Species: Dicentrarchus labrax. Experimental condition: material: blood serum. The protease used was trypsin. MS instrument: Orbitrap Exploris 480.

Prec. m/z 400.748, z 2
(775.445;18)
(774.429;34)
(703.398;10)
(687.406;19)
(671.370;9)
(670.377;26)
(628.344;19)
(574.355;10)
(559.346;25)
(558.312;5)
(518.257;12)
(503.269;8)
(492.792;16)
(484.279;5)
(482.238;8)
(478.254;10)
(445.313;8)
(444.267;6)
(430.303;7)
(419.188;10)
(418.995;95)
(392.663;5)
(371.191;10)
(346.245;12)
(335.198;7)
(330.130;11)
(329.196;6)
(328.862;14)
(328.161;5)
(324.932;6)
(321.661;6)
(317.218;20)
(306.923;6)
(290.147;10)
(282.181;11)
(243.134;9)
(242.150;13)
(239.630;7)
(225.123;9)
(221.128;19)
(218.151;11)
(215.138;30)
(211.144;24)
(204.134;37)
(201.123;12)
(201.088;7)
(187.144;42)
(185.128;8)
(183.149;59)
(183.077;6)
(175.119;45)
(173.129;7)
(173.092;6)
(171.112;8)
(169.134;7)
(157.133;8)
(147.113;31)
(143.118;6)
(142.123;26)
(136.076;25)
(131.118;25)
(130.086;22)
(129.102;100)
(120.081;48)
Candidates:
  LQEILGK	about even, 50%
  LQEIIGK	about even, 50%
These differ only by I and L, which have the same mass.
Observed mass: 799.481 Da
Fragment assignments (first sequence): 129.10 -> y1-H2O | 130.09 -> y1-NH3 | 147.11 -> y1 | 204.13 -> y2 | 225.12 -> b2-NH3 | 242.15 -> b2 | 317.22 -> y3 | 335.20 -> y6-H2O++ | 371.19 -> b3 | 430.30 -> y4 | 484.28 -> b4 | 559.35 -> y5 | 670.38 -> y6-NH3 | 687.41 -> y6
Apparently also in the isolation window: ITPLAEEVKAK, charge 3, m/z 400.24; its peaks: 215.14 -> b2 | 218.15 -> y2 | 346.25 -> y3 | 445.31 -> y4 | 574.36 -> y5 | 703.40 -> y6